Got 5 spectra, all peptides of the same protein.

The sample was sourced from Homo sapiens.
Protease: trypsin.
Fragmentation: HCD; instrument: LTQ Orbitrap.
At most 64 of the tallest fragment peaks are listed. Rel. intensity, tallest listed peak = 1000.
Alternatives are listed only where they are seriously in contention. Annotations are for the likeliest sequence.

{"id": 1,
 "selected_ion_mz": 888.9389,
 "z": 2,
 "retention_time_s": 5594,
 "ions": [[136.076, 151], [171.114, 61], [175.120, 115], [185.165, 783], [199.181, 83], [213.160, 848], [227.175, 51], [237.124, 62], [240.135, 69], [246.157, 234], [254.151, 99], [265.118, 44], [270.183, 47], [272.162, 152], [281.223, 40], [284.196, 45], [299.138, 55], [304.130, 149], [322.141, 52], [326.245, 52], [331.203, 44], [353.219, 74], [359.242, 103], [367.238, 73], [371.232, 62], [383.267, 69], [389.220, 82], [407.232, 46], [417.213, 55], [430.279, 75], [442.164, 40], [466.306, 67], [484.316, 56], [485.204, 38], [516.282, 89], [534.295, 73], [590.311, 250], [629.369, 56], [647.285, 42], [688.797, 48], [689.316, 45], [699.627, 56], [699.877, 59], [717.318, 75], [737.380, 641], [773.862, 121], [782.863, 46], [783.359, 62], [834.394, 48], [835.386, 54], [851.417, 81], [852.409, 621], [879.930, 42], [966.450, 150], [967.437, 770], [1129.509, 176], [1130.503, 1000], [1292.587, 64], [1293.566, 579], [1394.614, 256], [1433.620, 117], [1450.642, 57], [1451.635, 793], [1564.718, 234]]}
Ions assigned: 175.120 y(1), 246.157 y(2), 359.242 y(3), 430.279 y(4), 590.311 y(5), 737.380 y(6), 852.409 y(7), 967.437 y(8), 1130.503 y(9), 1293.566 y(10), 647.285 y(10)(2+), 1394.614 y(11), 1451.635 y(12), 1564.718 y(13), 782.863 y(13)(2+), 213.160 b(2), 326.245 b(3), 383.267 b(4), 484.316 b(5), 835.386 y(7)-NH3, 688.797 y(11)-H2O(2+), 1433.620 y(12)-H2O, 717.318 y(12)-H2O(2+), 773.862 y(13)-H2O(2+), 466.306 b(5)-H2O, 629.369 b(6)-H2O, 185.165 a(2), 879.930 p-H2O(2+), 171.114 int IG, 199.181 int LI-CO, 227.175 int LI, 237.124 int TY-CO, 254.151 int IGT-H2O, 265.118 int TY, 272.162 int IGT, 284.196 int LIG, 304.130 int GTY-H2O, 322.141 int GTY, 442.164 int YYD, 485.204 int GTYY, 136.076 Y immonium, 783.359 y(13)(2+) 13C
Proposed peptides:
1. VLIGTYYDN[Deamidated]FC[Carbamidomethyl]AIAR [0.99]

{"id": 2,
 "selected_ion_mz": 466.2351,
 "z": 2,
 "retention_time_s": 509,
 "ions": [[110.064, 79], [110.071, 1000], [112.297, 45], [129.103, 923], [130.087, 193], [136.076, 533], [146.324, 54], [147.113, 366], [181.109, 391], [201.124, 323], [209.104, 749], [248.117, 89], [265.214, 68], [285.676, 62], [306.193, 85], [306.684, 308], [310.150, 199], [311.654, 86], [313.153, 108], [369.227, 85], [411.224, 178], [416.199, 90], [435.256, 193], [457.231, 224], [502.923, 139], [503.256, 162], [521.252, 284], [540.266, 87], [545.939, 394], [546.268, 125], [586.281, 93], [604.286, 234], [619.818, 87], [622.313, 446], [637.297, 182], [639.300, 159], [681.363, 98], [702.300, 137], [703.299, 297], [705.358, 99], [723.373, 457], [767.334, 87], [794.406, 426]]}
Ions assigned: 147.113 y(1), 411.224 y(3), 622.313 y(5), 723.373 y(6), 794.406 y(7), 209.104 b(2), 310.150 b(3), 521.252 b(5), 311.654 b(6)(2+), 129.103 y(1)-H2O, 130.087 y(1)-NH3, 705.358 y(6)-H2O, 604.286 b(6)-H2O, 767.334 b(7)-H2O, 181.109 a(2), 457.231 p-H2O(2+), 313.153 int TPN, 110.071 H immonium, 136.076 Y immonium
Proposed peptides:
1. HATPNTYK [0.99]

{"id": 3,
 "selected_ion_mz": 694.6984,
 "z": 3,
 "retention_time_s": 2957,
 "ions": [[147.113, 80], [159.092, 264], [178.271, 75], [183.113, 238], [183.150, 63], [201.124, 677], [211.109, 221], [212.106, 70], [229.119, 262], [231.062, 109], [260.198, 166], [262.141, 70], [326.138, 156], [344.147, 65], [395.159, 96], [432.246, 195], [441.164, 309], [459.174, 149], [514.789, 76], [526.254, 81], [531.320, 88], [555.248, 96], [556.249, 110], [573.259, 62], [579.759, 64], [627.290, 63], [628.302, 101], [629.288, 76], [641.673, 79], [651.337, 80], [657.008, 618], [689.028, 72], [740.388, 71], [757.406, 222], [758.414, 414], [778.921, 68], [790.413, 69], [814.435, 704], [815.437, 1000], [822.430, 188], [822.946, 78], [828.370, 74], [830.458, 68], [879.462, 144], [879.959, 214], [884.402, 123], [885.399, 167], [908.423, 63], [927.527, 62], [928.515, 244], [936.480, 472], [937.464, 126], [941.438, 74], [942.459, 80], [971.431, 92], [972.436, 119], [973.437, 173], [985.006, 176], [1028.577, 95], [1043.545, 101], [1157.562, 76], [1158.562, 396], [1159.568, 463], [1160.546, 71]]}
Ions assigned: 147.113 y(1), 262.141 y(2), 830.458 y(7), 1028.577 y(9), 514.789 y(9)(2+), 778.921 y(14)(2+), 822.430 y(15)(2+), 879.462 y(16)(2+), 936.480 y(17)(2+), 985.006 y(18)(2+), 657.008 y(18)(3+), 526.254 b(5), 740.388 b(14)(2+), 183.150 a(2), 689.028 p-NH3(3+), 879.959 y(16)(2+) 13C
Proposed peptides:
1. LPNNSSRPSTPTINVLES[Formyl]K [0.90]

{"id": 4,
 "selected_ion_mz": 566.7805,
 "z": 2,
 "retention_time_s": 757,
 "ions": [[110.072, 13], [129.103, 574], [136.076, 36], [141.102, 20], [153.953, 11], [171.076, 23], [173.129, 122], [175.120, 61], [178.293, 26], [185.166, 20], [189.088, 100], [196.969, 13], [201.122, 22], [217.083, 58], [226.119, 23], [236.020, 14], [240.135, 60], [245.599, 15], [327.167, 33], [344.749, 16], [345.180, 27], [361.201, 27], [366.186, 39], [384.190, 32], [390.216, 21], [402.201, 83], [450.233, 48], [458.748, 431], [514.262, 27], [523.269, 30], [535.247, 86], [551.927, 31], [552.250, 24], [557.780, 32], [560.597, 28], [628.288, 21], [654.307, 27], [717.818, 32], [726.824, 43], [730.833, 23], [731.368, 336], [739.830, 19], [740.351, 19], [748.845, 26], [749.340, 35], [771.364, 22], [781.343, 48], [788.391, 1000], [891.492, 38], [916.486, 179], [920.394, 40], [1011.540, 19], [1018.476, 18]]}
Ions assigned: 175.120 y(1), 361.201 y(2), 535.247 y(3), 731.368 y(5), 366.186 y(5)(2+), 788.391 y(6), 916.486 y(7), 458.748 y(7)(2+), 523.269 y(8)(2+), 217.083 b(2), 345.180 b(3), 402.201 b(4), 771.364 y(6)-NH3, 450.233 y(7)-NH3(2+), 514.262 y(8)-H2O(2+), 327.167 b(3)-H2O, 384.190 b(4)-H2O, 189.088 a(2), 557.780 p-H2O(2+)
Proposed peptides:
1. SEKGPVC[Propionamide]WR [0.90]

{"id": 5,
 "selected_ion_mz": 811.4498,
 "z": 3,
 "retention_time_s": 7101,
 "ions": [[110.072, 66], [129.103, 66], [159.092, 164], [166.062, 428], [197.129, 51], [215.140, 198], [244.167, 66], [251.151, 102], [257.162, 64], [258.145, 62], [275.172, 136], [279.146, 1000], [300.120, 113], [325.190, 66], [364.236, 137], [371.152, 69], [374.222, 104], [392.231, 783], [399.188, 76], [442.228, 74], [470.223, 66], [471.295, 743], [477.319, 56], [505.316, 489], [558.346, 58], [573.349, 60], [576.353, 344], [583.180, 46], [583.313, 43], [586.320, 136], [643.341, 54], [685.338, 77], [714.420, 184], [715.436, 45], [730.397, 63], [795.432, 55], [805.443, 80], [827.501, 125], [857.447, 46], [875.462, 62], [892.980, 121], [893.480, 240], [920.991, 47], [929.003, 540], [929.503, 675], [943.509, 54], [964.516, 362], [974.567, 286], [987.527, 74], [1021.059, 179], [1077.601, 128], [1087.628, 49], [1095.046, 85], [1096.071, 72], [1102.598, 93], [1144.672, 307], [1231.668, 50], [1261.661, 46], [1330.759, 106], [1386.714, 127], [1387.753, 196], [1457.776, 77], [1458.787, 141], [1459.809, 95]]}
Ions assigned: 275.172 y(2), 471.295 y(4), 586.320 y(5), 714.420 y(6), 827.501 y(7), 974.567 y(8), 1144.672 y(10), 1330.759 y(11), 929.003 y(17)(2+), 964.516 y(18)(2+), 1021.059 y(19)(2+), 1077.601 y(20)(2+), 166.062 b(1), 279.146 b(2), 392.231 b(3), 505.316 b(4), 576.353 b(5), 875.462 b(8), 1102.598 b(11), 1458.787 b(14), 129.103 y(1)-H2O, 257.162 y(2)-H2O, 258.145 y(2)-NH3, 374.222 b(3)-H2O, 558.346 b(5)-H2O, 857.447 b(8)-H2O, 251.151 a(2), 364.236 a(3), 477.319 a(4), 805.443 p-H2O(3+), 197.129 int PV, 300.120 int PSD, 325.190 int PVQ, 399.188 int PSDV, 470.223 int PSDVA, 110.072 H immonium, 159.092 W immonium, 929.503 y(17)(2+) 13C
Proposed peptides:
1. [Formyl]-HLLLAPSDVAGWGIFIKDPVQK [0.85]

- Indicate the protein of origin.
  Histone-lysine N-methyltransferase EZH2 (EZH2, Q15910).

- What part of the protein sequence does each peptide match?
  SEKGPVCWR (8-16), HATPNTYK (300-307), LPNNSSRPSTPTINVLESK (358-376), VLIGTYYDNFCAIAR (442-456), HLLLAPSDVAGWGIFIKDPVQK (613-634).

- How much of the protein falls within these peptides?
  The peptides cover 73 of the 746 residues, i.e. 10%.